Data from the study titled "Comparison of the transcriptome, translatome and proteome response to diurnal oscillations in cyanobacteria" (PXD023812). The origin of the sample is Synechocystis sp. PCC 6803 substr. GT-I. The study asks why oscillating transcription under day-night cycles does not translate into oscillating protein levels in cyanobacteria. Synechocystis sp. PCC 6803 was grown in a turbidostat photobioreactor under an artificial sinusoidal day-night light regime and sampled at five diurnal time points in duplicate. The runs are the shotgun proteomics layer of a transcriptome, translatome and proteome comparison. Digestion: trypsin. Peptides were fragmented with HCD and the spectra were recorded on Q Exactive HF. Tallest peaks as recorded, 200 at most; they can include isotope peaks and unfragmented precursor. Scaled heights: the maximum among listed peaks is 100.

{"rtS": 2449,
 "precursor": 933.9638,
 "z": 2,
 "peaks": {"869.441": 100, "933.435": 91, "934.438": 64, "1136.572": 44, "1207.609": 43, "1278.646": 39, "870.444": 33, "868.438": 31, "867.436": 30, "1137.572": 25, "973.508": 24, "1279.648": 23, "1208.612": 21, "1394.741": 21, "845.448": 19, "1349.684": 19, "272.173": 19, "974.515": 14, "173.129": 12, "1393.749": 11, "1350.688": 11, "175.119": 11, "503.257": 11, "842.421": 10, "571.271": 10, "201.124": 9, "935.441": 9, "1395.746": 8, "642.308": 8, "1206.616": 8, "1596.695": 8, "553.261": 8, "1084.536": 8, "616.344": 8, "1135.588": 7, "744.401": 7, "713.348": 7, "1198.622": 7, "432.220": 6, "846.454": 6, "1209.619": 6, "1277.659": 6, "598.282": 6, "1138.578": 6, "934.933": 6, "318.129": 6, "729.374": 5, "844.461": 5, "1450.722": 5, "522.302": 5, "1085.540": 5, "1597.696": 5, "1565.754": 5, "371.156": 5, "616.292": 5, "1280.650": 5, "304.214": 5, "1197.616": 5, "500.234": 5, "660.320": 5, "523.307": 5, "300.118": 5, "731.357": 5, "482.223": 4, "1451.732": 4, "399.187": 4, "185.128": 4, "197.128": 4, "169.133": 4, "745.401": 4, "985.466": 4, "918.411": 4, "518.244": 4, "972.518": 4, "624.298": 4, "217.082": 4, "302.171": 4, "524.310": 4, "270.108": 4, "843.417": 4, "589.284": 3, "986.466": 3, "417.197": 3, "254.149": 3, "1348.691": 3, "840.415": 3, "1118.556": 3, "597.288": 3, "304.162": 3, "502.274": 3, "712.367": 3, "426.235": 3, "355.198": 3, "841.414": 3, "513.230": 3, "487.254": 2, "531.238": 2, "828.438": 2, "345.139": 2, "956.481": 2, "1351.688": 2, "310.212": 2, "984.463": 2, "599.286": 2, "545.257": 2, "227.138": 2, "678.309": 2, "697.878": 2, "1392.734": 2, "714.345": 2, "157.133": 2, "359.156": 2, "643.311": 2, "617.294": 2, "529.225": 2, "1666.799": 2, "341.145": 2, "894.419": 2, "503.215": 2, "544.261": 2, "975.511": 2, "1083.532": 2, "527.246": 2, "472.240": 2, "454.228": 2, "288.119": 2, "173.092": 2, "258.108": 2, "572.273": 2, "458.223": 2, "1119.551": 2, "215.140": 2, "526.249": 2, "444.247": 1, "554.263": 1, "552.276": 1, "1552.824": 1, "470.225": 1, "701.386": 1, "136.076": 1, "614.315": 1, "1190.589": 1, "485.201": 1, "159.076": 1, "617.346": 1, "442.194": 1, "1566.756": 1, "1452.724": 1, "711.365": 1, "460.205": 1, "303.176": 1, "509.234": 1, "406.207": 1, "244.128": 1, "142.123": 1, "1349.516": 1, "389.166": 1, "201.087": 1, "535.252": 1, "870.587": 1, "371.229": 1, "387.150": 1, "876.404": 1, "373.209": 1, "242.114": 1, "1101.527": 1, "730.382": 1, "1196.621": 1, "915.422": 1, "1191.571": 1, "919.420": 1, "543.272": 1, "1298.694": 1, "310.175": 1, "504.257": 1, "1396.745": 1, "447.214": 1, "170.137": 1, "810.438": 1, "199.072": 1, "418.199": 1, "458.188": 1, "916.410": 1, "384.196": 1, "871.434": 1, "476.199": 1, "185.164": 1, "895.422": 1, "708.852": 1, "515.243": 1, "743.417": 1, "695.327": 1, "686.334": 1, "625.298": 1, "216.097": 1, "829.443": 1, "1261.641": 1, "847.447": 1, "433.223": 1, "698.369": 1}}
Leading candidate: SLTDTAAAYQTQLAQQ[+0.9840]R
Confidence in the match: fairly high, 95%
Next best: SLTDTAAAYQTQLAQ[+0.9840]QR (very low, 5%)
Elemental formula: C78H127N23O30
Calculated monoisotopic mass: 1865.9119 Da
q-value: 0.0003
Taxon: Synechocystis sp.
Order not fixed by the main ion series: S1-L2
Matched peaks for the first candidate: imm Y at 136.076, int. LA-CO at 157.133, int. TA at 173.092, a2 at 173.129, y1 at 175.119, int. LA at 185.128, int. LT-H2O at 197.128, int. TD-H2O at 199.072, b2 at 201.124, int. LT at 215.140, int. TD at 217.082, int. TAA at 244.128, int. QQ[+0.9840] at 258.108, int. DTA-H2O at 270.108, int. DTA at 288.119, int. TDT-H2O at 300.118, b3 at 302.171, b3 13C at 303.176, y2 at 304.162, int. TDT at 318.129, int. DTAA at 359.156, int. TDTA at 389.166, b4-H2O at 399.187, b4 at 417.197, b4 13C at 418.199, y3 at 432.220, y3 13C at 433.223, y8^2 at 487.254, b5-H2O at 500.234, y4 at 503.257, y4 13C at 504.257, b5 at 518.244, b6-H2O at 571.271, b6-H2O 13C at 572.273, b6 at 589.284, y5 at 616.344, y5 13C at 617.346, b7-H2O at 642.308, b7-H2O 13C at 643.311, b7 at 660.320, b8-H2O at 713.348, b8-H2O 13C at 714.345, b8 at 731.357, y6 at 744.401, y6 13C at 745.401, y7 at 845.448, y7 13C at 846.454, b9-H2O at 876.404, b9 at 894.419, b9 13C at 895.422, y8-NH3 at 956.481, y8 at 973.508, y8 13C at 974.515, y8 13C2 at 975.511, y9-H2O at 1118.556, y9-H2O 13C at 1119.551, y9 at 1136.572, y9 13C at 1137.572, y9 13C2 at 1138.578, y10-NH3 at 1190.589, y10 at 1207.609, y10 13C at 1208.612, y10 13C2 at 1209.619, y11 at 1278.646, y11 13C at 1279.648, y11 13C2 at 1280.650, y12 at 1349.684, y12 13C at 1350.688, y12 13C2 at 1351.688, y13 at 1450.722, y13 13C at 1451.732, y13 13C2 at 1452.724, y14 at 1565.754, y14 13C at 1566.756, y15 at 1666.799